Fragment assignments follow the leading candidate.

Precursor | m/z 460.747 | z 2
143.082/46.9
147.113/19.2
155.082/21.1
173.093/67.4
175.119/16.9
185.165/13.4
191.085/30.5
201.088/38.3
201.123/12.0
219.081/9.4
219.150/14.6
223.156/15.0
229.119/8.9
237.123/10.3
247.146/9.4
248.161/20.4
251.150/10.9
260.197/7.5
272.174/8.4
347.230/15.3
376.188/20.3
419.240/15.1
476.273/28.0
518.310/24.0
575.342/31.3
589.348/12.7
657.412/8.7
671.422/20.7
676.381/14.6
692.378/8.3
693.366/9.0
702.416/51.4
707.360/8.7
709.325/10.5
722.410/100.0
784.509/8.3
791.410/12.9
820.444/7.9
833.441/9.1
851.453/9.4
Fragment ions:
mz,ion
147.113,y_1
260.197,y_2
702.416,y_6
219.081,b_2
191.085,a_2
Plausible peptides: {"SMSNLQIK": "98%"}
Modifications: none
Chemical formula: C38H69N11O13S
Calculated mass: 919.4797 Da
Intensity explained: 15%
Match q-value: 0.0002
Measured neutral mass: 919.479 Da

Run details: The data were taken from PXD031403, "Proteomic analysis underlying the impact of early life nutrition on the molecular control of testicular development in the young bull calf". The biological source of the sample is Bos taurus. Conditions of this sample: material: testes parenchyma. The protease here was trypsin. The instrument was Q Exactive, and the fragmentation method was HCD.